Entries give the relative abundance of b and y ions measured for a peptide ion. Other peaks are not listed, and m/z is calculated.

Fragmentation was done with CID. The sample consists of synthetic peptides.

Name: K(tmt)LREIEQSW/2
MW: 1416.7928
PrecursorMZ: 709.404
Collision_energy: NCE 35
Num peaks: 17
205.10 2 y1+
292.13 12 y2+
378.75 7 b4++
420.19 3 y3+
435.29 13 b5++
499.81 68 b6++
530.77 2 y8++
549.23 3 y4+
563.84 95 b7++
607.36 100 b8++
627.45 3 b3+
662.31 4 y5+
756.49 21 b4+
869.58 26 b5+
998.62 30 b6+
1126.68 22 b7+
1213.71 7 b8+

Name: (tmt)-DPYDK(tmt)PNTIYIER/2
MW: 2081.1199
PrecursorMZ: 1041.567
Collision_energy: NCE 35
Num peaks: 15
345.20 3 b1+
580.31 1 y4+
681.90 34 y9++
720.34 23 b4+
739.41 2 y10++
833.45 1 b10++
869.47 100 y12++
889.99 2 b11++
908.48 1 y7+
954.51 1 b12++
1005.54 5 y8+
1077.60 2 b5+
1362.79 23 y9+
1737.94 5 y12+
1908.02 2 b12+

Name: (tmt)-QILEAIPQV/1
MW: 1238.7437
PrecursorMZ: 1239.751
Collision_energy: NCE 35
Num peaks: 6
471.31 2 b2+
584.40 3 b3+
713.44 12 b4+
784.48 43 b5+
897.56 100 b6+
1122.67 3 b8+

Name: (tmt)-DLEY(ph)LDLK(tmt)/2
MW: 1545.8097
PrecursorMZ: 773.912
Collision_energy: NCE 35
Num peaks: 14
345.20 23 b1+
376.28 21 y1+
458.28 11 b2+
489.36 100 y2+
587.32 19 b3+
604.39 8 y3+
717.47 15 y4+
830.35 8 b4+
943.44 8 b5+
960.50 16 y5+
1058.46 97 b6+
1089.54 5 y6+
1171.55 14 b7+
1202.63 22 y7+

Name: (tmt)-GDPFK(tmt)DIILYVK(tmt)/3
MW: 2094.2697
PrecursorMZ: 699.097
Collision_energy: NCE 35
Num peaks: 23
287.19 3 b1+
376.28 23 y1+
402.22 76 b2+
475.34 20 y2+
489.33 6 y6++
499.27 2 b3+
502.30 8 b5++
546.85 2 y7++
559.82 89 b6++
616.36 42 b7++
638.41 39 y3+
672.90 52 b8++
725.48 3 y8++
729.44 55 b9++
751.49 35 y4+
810.97 32 b10++
847.54 100 y10++
860.51 11 b11++
864.58 19 y5+
905.05 5 y11++
977.66 25 y6+
1092.69 3 y7+
1118.62 2 b6+

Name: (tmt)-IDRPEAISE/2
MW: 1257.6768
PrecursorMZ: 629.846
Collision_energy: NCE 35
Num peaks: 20
235.09 17 y2+
343.25 13 b1+
348.18 11 y3+
356.22 14 b4++
401.21 2 y7++
419.21 1 y4+
420.74 99 b5++
456.26 72 b6++
458.28 100 b2+
512.80 100 b7++
548.26 3 y5+
556.32 91 b8++
614.38 41 b3+
645.31 12 y6+
801.41 87 y7+
840.48 8 b5+
911.51 18 b6+
916.44 30 y8+
1024.60 28 b7+
1111.63 6 b8+

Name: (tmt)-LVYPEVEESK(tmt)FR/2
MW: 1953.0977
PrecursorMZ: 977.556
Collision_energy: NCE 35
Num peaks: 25
343.25 28 b1+
442.32 47 b2+
562.32 2 y7++
605.39 44 b3+
675.37 8 y9++
679.45 2 y3+
702.44 1 b4+
756.90 11 y10++
766.48 22 y4+
806.43 7 y11++
816.97 4 b10++
831.48 13 b5+
890.50 6 b11++
895.52 17 y5+
930.55 6 b6+
1024.56 9 y6+
1059.59 9 b7+
1123.63 17 y7+
1188.64 11 b8+
1252.67 4 y8+
1349.73 100 y9+
1512.79 39 y10+
1611.86 23 y11+
1632.92 1 b10+
1779.99 4 b11+

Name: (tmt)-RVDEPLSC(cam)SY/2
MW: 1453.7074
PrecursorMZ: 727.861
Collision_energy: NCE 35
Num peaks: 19
269.11 3 y2+
386.27 5 b1+
413.73 3 b5++
429.14 5 y3+
470.28 8 b6++
485.34 2 b2+
513.79 6 b7++
516.18 6 y4+
593.81 19 b8++
600.37 100 b3+
629.26 9 y5+
637.32 43 b9++
729.41 1 b4+
826.46 16 b5+
855.36 16 y7+
939.55 16 b6+
1026.58 7 b7+
1186.61 2 b8+
1273.64 1 b9+

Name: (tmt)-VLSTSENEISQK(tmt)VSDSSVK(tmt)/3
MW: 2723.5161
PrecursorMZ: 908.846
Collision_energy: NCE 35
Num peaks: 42
329.24 11 b1+
376.28 56 y1+
426.24 3 y6++
442.32 10 b2+
475.34 12 y2+
475.77 3 y7++
529.35 7 b3+
562.38 4 y3+
630.40 7 b4+
649.41 66 y4+
654.40 12 y8++
717.43 5 b5+
718.43 10 y9++
761.95 10 y10++
764.44 11 y5+
818.49 40 y11++
846.48 12 b6+
851.47 29 y6+
883.01 10 y12++
888.00 75 b12++
937.54 16 b13++
940.03 14 y13++
950.54 14 y7+
960.52 8 b7+
981.05 15 b14++
1004.55 10 y14++
1038.56 100 b15++
1048.07 14 y15++
1082.08 11 b16++
1089.56 12 b8+
1098.59 8 y16++
1125.60 21 b17++
1142.11 16 y17++
1175.13 22 b18++
1198.65 42 y18++
1202.65 12 b9+
1289.68 4 b10+
1307.79 1 y8+
1417.74 3 b11+
1435.85 4 y9+
1522.88 3 y10+
1635.97 4 y11+

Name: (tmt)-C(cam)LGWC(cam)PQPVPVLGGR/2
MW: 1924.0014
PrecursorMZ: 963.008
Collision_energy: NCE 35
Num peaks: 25
289.16 2 y3+
390.20 21 b1+
402.25 5 y4+
501.31 2 y5+
503.28 15 b2+
560.31 27 b3+
598.37 51 y6+
697.44 3 y7+
746.39 34 b4+
794.49 42 y8+
906.42 73 b5+
922.55 4 y9+
1003.47 2 b6+
1019.60 100 y10+
1131.53 37 b7+
1179.63 52 y11+
1228.58 2 b8+
1327.65 43 b9+
1365.71 15 y12+
1422.73 34 y13+
1424.70 2 b10+
1523.77 6 b11+
1535.82 16 y14+
1636.85 5 b12+
1750.90 4 b14+

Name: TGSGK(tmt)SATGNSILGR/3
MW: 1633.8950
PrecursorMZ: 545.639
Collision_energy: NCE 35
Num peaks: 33
159.08 2 b2+
173.12 2 y3++
175.12 6 y1+
232.14 9 y2+
246.11 2 b3+
273.17 1 y5++
303.13 1 b4+
330.20 16 y6++
345.22 18 y3+
358.71 2 y7++
374.21 4 b6++
409.23 26 y8++
444.75 4 y9++
458.31 31 y4+
460.26 12 b8++
488.77 11 b9++
589.30 6 b11++
645.85 7 b12++
659.38 21 y6+
660.39 19 b5+
666.89 10 y11++
695.40 30 y12++
702.39 6 b13++
716.40 52 y7+
730.90 9 b14++
738.92 17 y13++
747.42 3 b6+
767.43 2 y14++
817.45 100 y8+
818.46 56 b7+
888.49 12 y9+
975.52 12 y10+
976.53 6 b9+